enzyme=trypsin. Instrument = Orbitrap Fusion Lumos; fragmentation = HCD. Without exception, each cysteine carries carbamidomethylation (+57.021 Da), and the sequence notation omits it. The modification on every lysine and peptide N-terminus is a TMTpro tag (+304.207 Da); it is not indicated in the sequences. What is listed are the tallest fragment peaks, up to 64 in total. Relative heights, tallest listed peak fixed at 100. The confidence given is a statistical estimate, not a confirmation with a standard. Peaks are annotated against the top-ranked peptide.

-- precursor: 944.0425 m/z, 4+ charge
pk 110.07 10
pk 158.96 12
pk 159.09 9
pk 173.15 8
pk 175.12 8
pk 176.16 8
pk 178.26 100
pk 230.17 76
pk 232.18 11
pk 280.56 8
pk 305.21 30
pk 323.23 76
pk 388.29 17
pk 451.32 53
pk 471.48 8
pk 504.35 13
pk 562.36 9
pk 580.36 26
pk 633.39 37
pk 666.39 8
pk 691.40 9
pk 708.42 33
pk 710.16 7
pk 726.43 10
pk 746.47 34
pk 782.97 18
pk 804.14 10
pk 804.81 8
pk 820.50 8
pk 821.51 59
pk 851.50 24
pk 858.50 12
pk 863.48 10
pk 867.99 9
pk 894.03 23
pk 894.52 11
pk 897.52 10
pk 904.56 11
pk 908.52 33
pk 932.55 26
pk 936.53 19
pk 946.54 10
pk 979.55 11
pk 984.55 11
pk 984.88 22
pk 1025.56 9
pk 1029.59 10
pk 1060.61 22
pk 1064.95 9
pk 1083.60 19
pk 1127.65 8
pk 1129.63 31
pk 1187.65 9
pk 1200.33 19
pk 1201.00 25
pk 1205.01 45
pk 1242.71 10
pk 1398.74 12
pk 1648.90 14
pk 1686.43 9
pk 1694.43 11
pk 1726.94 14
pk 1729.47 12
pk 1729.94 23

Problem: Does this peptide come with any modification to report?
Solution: Negative.

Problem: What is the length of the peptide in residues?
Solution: 21 residues.

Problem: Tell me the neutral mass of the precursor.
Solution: Mass (neutral) 3772.141 Da, computed as (m/z − 1.00728) × 4.

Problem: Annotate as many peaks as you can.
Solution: 110.07 imm H; 159.09 imm W; 305.21 whole tag; 451.32 y1; 562.36 y2-H2O; 580.36 y2; 633.39 internal AEK; 691.40 y12+++; 708.42 y3; 726.43 b7++; 782.97 b8++; 821.51 y4; 851.50 b9++; 858.50 y9++; 897.52 b15+++; 908.52 b10++; 936.53 y5; 946.54 b16+++; 979.55 y11++; 984.88 b17+++; 1029.59 b12++; 1083.60 y6; 1129.63 b14++

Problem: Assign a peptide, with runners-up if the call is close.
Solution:
#1 AKELWQSIHNLEAEKFDLQEK (almost certain, 99%)

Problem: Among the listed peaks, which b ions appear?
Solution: b7, b8, b9, b10, b12, b14, b15, b16 and b17.

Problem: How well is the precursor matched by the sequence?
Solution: Theory gives m/z 944.0399; the error is then +2.7 ppm.

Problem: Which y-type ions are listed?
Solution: y1, y2, y3, y4, y5, y6, y9, y11 and y12.